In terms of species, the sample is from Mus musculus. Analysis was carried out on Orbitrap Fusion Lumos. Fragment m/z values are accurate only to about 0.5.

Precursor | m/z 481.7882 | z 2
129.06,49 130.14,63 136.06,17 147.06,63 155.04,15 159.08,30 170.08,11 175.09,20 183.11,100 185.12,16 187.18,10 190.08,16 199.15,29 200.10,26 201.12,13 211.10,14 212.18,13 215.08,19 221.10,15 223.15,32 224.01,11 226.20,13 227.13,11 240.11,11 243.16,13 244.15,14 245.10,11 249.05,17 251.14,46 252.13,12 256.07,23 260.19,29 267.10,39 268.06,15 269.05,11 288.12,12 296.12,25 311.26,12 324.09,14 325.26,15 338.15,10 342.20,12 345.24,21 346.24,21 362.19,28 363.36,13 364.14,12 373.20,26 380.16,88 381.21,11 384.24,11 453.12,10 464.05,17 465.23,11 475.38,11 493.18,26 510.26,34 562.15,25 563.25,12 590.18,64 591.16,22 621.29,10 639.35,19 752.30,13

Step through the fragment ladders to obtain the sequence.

The uncharged mass of the precursor at m/z 481.7882 (2+) is 961.562 Da.

y series | from C-terminus | start H2O + H+ (19.018):
y1 147.06: +128.04 = K/Q
y2 260.19: +113.13 = L/I
y3 373.20: +113.01 = L/I
y4 510.26: +137.06 = H
y5 639.35: +129.09 = E
From the final y ion to the whole peptide (MH+): 323.22 = a gap that may be H + W (this step gives no order)

Take a proton (1.007) as the start and read the b series from the N-terminus:
b2 211.10: +210.09 = a gap that may be L/I + P (this step gives no order)
b3 324.09: +112.99 = L/I
b4 453.12: +129.03 = E
b5 590.18: +137.06 = H
Interval from the last b ion to the full peptide (MH+ less H2O): 354.38 = an unassigned stretch

Reading, N- to C-terminus: [210.09]LEHLL(K/Q) (unresolved stretches are given as masses). I and L are not distinguished.

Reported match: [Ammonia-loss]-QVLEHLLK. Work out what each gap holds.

[Ammonia-loss]-QV weighs 210.100, for the gap of 210.09.
Its calculated mass is 961.560 Da, and the precursor gives 961.562.

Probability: 99%
Explained peaks:
147.06,y1 +K
260.19,y2 +L
373.20,y3 +L
510.26,y4 +H
639.35,y5 +E
211.10,b2 +[Ammonia-loss]-QV
324.09,b3 +L
453.12,b4 +E
590.18,b5 +H
129.06,y1-H2O
243.16,y2-NH3
621.29,y5-H2O
183.11,a2
296.12,a3
591.16,b5 isotope